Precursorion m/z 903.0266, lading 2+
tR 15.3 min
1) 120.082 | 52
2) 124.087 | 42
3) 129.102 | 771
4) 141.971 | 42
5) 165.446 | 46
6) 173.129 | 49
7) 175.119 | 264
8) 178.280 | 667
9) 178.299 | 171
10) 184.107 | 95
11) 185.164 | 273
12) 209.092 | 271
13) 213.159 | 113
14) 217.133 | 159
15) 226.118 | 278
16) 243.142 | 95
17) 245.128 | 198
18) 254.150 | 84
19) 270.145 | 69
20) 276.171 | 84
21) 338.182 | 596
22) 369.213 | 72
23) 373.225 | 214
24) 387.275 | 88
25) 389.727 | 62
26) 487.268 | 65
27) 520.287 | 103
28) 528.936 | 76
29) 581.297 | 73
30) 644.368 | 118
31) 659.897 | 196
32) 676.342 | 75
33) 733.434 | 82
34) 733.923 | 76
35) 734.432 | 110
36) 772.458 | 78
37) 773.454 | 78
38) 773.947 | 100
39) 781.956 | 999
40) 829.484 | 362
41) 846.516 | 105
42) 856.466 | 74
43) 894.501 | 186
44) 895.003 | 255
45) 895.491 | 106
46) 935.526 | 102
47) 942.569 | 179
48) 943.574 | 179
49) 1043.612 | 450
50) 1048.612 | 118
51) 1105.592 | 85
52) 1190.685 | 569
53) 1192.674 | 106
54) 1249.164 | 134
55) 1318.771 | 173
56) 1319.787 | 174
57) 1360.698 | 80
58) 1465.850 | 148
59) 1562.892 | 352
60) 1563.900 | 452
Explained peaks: 175.119 [y1 +R], 387.275 [y3 +VI], 644.368 [y5 +QE], 772.458 [y6 +K], 829.484 [y7 +G], 942.569 [y8 +L], 1043.612 [y9 +T], 1190.685 [y10 +F], 1318.771 [y11 +K], 659.897 [y11(2+)], 1465.850 [y12 +F], 733.434 [y12(2+)], 1562.892 [y13 +P], 781.956 [y13(2+)], 243.142 [b2 +NK], 487.268 [b4 +PF], 773.454 [y13-NH3(2+)], 226.118 [b2-NH3], 894.501 [precursor-NH3(2+)], 185.164 [int. VI-CO], 213.159 [int. VI], 217.133 [int. PF-CO], 245.128 [int. PF], 276.171 [int. FK], 373.225 [int. KPF], 520.287 [int. PFKF], 120.082 [imm. F], 895.003 [precursor-NH3(2+)+i], 943.574 [y8+i], 1563.900 [y13+i]
Candidates:
  NKPFKFTLGKQEVIR, probability 0.99
Precursor mass error: +1.5 ppm; Intensity explained: 60%; Cleavages seen: 11 of 14; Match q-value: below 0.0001; Protein match: Peptidyl-prolyl cis-trans isomerase FKBP1A (Fkbp1a, P26883); Organism: Mus musculus; Order taken from the database: N1-K2, Q11-E12, V13-I14

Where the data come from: Origin (species): Mus musculus. Experimental condition: material: chromatoid body from testis; genotype: Smg6 germ-cell conditional knockout (Ngn3-Cre); extract: DDX4 immunoprecipitation (chromatoid body isolation). Proteins were proteolysed with trypsin. These are HCD spectra acquired on LTQ Orbitrap Elite.